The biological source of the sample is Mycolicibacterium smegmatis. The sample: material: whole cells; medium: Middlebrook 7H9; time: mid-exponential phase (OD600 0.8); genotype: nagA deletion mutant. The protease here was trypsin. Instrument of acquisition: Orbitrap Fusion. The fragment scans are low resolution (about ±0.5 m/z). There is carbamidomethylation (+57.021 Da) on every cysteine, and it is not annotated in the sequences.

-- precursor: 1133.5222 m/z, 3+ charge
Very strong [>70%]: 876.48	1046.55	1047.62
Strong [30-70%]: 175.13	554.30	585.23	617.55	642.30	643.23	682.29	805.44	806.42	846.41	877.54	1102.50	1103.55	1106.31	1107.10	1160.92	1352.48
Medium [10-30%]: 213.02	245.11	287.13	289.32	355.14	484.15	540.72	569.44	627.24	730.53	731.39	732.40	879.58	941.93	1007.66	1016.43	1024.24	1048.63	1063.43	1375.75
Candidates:
#1 AGLPDGWTSADKTGSGDYGSTNDVGIAYGPQGQR | 0.60
Annotated peaks: y1 = 175.13, y4++ = 245.11, y5 = 585.23, y6 = 642.30, y7 = 805.44, y8 = 876.48, y10 = 1046.55